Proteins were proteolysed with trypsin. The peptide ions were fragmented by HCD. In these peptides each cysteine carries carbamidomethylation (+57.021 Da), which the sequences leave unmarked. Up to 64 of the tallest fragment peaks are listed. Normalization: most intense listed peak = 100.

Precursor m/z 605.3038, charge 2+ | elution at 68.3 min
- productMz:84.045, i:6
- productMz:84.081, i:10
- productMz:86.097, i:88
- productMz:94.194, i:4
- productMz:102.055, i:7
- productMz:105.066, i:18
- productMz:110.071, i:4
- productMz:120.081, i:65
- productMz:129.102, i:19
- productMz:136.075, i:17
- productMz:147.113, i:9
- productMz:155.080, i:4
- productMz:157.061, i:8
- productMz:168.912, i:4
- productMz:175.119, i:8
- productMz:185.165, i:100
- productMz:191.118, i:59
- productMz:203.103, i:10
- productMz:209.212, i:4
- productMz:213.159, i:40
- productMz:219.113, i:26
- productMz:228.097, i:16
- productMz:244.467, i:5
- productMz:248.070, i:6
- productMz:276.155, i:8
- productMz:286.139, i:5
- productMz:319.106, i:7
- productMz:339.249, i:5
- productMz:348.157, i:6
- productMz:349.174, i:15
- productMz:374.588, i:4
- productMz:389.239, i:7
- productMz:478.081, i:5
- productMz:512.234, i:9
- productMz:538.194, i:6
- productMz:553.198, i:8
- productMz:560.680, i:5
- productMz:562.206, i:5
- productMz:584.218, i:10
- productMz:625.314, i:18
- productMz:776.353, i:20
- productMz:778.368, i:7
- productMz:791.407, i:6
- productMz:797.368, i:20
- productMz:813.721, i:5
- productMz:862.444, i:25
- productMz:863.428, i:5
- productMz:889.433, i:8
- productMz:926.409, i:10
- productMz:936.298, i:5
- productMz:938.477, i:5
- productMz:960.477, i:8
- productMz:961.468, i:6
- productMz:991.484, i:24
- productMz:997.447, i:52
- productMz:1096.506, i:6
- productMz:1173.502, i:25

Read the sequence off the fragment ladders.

The 2+ precursor ion, m/z 605.3038, has neutral mass 1208.593 Da.

Take water plus a proton (19.018) as the start and read the y series from the C-terminus:
y1 147.113: +128.095 = K
y3 349.174: +202.061 = possibly A + M, or D + S (order not shown)
y4 512.234: +163.060 = Y
y5 625.314: +113.080 = L/I
y7 797.368: +172.054 = possibly D + G (order not shown)
y8 926.409: +129.041 = E
y9 997.447: +71.038 = A
y10 1096.506: +99.059 = V
Gap from the last y ion to MH+: 113.09 = L/I

Putting the steps together: LVAE[gap 172.054]LY[gap 202.061]K. This is not a full sequence. L is written for L/I.

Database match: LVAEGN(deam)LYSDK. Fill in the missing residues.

172.054 Da is GN(deam), whose residues add up to 172.048.
202.061 Da is SD, whose residues add up to 202.059.
Its calculated mass is 1208.592 Da, and the precursor gives 1208.593.

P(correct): 0.99
Annotated peaks: 84.045 Imm-E-H2O | 84.081 Imm-K-NH3 | 86.097 Imm-L/I | 102.055 Imm-E | 129.102 y1-H2O | 136.075 Imm-Y | 147.113 y1 | 185.165 a2 | 213.159 b2 | 286.139 internal-GN(deam)L | 349.174 y3 | 512.234 y4 | 625.314 y5 | 797.368 y7 | 926.409 y8 | 997.447 y9 | 1096.506 y10